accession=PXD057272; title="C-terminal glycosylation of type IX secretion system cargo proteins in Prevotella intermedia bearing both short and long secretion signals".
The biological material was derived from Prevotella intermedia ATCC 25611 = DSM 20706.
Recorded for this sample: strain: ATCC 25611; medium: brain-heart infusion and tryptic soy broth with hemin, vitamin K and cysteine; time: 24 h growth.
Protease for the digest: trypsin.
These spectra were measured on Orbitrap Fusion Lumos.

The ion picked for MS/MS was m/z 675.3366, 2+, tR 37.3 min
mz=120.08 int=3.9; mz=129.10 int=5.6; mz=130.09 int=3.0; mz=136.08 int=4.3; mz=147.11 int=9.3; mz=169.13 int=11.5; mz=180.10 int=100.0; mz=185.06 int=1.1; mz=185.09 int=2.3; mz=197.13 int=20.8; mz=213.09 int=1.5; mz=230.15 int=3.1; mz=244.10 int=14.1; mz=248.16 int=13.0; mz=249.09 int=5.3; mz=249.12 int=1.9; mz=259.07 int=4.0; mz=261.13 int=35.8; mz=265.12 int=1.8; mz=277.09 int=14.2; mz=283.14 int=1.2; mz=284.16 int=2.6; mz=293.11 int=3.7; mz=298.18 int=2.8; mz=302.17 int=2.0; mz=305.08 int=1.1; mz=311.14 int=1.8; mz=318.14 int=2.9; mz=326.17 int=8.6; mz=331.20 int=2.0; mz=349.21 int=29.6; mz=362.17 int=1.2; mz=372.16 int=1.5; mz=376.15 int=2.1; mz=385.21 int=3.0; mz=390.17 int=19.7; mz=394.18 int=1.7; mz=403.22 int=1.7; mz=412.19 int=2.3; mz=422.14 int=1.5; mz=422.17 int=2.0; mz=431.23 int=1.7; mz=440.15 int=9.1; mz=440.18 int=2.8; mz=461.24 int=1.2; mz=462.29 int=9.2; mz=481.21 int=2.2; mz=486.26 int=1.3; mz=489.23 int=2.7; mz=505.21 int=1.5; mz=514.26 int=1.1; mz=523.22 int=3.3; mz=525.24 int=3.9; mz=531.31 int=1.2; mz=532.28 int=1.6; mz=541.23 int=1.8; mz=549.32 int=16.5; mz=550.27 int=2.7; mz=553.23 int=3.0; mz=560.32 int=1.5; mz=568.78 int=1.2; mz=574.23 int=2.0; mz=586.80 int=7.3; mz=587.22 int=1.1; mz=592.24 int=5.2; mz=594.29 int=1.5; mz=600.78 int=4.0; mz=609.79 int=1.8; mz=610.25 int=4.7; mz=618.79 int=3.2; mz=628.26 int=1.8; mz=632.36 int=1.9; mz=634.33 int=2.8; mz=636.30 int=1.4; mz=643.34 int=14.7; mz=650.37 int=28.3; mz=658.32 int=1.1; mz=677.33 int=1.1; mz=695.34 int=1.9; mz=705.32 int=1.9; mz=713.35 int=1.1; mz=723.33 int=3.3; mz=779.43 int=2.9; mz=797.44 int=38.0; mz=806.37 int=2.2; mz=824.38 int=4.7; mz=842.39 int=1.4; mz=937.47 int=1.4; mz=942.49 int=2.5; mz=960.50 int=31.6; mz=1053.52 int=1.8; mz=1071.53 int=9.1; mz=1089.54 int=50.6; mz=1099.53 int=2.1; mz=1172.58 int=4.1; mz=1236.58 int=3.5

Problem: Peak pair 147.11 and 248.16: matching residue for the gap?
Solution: Delta = 101.05; match: threonine (T) (residue mass 101.05).

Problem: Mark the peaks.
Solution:
* 147.11 = y1
* 248.16 = y2
* 349.21 = y3
* 462.29 = y4
* 549.32 = y5
* 650.37 = y6
* 797.44 = y7
* 960.50 = y8
* 1089.54 = y9
* 1236.58 = y10
* 618.79 = y10^2
* 261.13 = b2
* 390.17 = b3
* 553.23 = b4
* 129.10 = y1-H2O
* 130.09 = y1-NH3
* 230.15 = y2-H2O
* 331.20 = y3-H2O
* 531.31 = y5-H2O
* 632.36 = y6-H2O
* 779.43 = y7-H2O
* 942.49 = y8-H2O
* 1071.53 = y9-H2O
* 1172.58 = y10-CH4SO
* 586.80 = y10-CH4SO^2
* 609.79 = y10-H2O^2
* 197.13 = b2-CH4SO
* 326.17 = b3-CH4SO
* 372.16 = b3-H2O
* 489.23 = b4-CH4SO
* 636.30 = b5-CH4SO
* 824.38 = b7-CH4SO
* 937.47 = b8-CH4SO
* 362.17 = a3
* 525.24 = a4
* 643.34 = parent-CH4SO^2
* 249.09 = int M[+15.9949]E-CO
* 249.12 = int FT
* 259.07 = int M[+15.9949]E-H2O
* 265.12 = int EY-CO
* 277.09 = int M[+15.9949]E
* 283.14 = int YF-CO
* 284.16 = int TSI-H2O
* 293.11 = int EY
* 302.17 = int TSI
* 311.14 = int YF
* 394.18 = int YFT-H2O
* 403.22 = int TSIT
* 412.19 = int YFT
* 422.14 = int M[+15.9949]EY-H2O
* 422.17 = int EYF-H2O
* 440.15 = int M[+15.9949]EY
* 440.18 = int EYF
* 541.23 = int EYFT
* 587.22 = int M[+15.9949]EYF
* 120.08 = imm(F)
* 136.08 = imm(Y)

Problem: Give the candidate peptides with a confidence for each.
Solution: LM[+15.9949]EYFTSITTK, probability 99%